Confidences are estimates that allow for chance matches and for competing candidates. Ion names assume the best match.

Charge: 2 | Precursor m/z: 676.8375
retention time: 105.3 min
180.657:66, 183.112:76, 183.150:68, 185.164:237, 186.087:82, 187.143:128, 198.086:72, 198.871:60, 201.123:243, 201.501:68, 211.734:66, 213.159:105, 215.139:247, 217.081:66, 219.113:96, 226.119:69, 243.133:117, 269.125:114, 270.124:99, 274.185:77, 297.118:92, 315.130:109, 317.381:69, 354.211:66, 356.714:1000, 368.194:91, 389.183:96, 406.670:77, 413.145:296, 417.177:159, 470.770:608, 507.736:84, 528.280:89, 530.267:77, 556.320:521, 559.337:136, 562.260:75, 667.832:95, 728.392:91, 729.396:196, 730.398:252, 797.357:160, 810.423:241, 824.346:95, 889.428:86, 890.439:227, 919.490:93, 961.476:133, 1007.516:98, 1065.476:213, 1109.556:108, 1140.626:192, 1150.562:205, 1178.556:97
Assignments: y5 at 556.320 | y6²⁺ +R at 356.714 | y8²⁺ +LD at 470.770 | y9²⁺ +D at 528.280 | b3 +(pyro)-QWD at 413.145 | b6 +LDR at 797.357 | b9 +PGN at 1065.476 | b10 +I at 1178.556 | y7-NH3 at 810.423 | a2 at 270.124 | a10 at 1150.562 | precursor-H2O²⁺ at 667.832 | int PGN at 269.125
Top hit: (pyro)-QWDLDRPGNIR
Match probability: 99%
Other candidates: -
PTMs: cyclisation to pyroglutamate on the N-terminus | Elemental formula: C59H89N19O18 | Calculated mass: 1351.6633 Da | Precursor mass error: -2.1 ppm | Matched intensity: 45% | Bonds covered: 6 of 10 | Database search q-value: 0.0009 | From protein: Alpha-1,4-glucan:maltose-1-phosphate maltosyltransferase (glgE, Q8KAR6) | Precursor neutral mass: 1351.660 Da | Order not shown by the fragments: Q1-W2, L4-D5, P7-N9

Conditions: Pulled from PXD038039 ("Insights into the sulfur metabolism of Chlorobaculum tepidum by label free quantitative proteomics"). Organism(s): Chlorobaculum tepidum TLS. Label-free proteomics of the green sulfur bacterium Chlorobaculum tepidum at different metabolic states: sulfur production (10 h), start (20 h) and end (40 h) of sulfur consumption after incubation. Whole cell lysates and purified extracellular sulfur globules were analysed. Sample conditions: material: whole cell lysate; time: 40 hours post incubation. Protease used: trypsin. Frag. method: HCD.